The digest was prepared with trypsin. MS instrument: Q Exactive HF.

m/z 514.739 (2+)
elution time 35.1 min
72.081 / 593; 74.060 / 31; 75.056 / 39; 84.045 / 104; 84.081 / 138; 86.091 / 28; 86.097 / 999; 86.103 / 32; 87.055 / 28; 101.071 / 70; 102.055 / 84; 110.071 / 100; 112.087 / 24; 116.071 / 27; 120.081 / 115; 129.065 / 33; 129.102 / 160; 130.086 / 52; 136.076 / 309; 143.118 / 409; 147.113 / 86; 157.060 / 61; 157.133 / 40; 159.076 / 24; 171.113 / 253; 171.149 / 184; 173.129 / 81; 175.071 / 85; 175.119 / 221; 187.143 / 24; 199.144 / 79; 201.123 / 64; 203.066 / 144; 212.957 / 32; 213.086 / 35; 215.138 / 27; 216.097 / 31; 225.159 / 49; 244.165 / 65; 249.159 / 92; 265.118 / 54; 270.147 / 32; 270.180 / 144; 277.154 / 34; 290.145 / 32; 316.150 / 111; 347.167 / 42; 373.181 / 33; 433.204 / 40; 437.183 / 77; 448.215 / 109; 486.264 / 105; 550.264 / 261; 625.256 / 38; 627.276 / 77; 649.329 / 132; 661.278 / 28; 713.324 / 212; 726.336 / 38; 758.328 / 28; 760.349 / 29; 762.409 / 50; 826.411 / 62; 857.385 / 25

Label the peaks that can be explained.
175.119 is y_1 | 290.145 is y_2 | 437.183 is y_3 | 550.264 is y_4 | 713.324 is y_5 | 826.411 is y_6 | 203.066 is b_2 | 316.150 is b_3 | 373.181 is y_3-CH4SO | 486.264 is y_4-CH4SO | 649.329 is y_5-CH4SO | 762.409 is y_6-CH4SO | 175.071 is a_2 | 86.097 is immonium L/I | 112.087 is immonium R-NH3 | 136.076 is immonium Y

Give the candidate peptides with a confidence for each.
SDLYLM[Oxidation]DR (99%)

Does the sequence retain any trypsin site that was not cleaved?
No missed sites.

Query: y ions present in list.
y1, y2, y3, y4, y5 and y6.

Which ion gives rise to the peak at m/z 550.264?
What appears at m/z 550.264 is y_4, namely the last 4 residues (LMDR), charge 1+.